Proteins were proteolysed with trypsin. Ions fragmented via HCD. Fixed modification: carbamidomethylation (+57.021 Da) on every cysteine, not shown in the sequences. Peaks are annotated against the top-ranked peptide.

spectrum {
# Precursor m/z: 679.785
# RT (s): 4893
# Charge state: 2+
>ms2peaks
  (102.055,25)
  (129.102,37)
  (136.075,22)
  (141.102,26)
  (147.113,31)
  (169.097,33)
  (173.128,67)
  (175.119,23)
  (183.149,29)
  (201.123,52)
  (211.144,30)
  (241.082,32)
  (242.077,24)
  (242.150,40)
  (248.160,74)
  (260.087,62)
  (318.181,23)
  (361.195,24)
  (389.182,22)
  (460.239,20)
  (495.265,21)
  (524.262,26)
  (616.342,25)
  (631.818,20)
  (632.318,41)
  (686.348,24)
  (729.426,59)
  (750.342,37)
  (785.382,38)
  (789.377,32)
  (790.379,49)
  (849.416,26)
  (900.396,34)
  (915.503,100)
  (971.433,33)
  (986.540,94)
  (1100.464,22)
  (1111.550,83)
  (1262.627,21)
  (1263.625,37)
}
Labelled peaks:
  102.06 a1
  136.08 Y immonium
  175.12 y1
  241.08 b2-H2O
  361.20 y2
  524.26 y3
  785.38 y5
  900.40 y6
  971.43 y7
  1100.46 y8
What it could be:
#1 EEEADNFYWR (high, 99%)
Elemental formula: C61H79N15O21
Calculated monoisotopic mass: 1357.5575 Da
Bonds covered: 7 of 9
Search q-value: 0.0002
Precursor neutral mass: 1357.555 Da
Stretches of unproven order: N6-F7